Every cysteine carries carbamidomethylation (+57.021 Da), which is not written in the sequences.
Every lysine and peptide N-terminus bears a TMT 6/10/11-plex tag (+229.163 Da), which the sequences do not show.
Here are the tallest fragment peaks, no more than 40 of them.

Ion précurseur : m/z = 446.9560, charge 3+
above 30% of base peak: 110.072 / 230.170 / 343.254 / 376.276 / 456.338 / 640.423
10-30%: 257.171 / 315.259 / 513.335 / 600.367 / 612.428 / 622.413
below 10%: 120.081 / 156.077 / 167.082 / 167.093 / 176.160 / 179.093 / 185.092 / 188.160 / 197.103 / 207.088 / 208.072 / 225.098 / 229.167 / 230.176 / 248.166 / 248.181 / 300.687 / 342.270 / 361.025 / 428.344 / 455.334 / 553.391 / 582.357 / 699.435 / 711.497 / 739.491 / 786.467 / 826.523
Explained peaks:
H immonium	110.072
internal PS-H2O	167.082
internal PS	185.092
internal SH-CO	197.103
internal SH-H2O	207.088
internal SH	225.098
tag ion	230.170
y2^2	257.171
y3^2	300.687
a1	315.259
b1	343.254
y1	376.276
a2	428.344
b2	456.338
y2	513.335
b3	553.391
y3-H2O	582.357
y3	600.367
a4	612.428
b4-H2O	622.413
b4	640.423
y4	699.435
a5	711.497
b5	739.491
y5	786.467
b6	826.523
Proposed sequence: ILPSVSHK
Assignment confidence: fairly confident
Modifications: only the fixed ones
Calculated mass: 1337.8437 Da
Mass error: +1.9 ppm
Share of listed intensity explained: 92%
Observed mass: 1337.846 Da
Residues whose order the peaks leave open: none

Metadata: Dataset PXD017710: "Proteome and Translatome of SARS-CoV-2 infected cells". The sample derives from Homo sapiens. Sample details: run type: fraction series; material: cells; fraction: 8. Proteolysis was carried out with trypsin. Mass spectrometer Q Exactive HF, fragmentation HCD.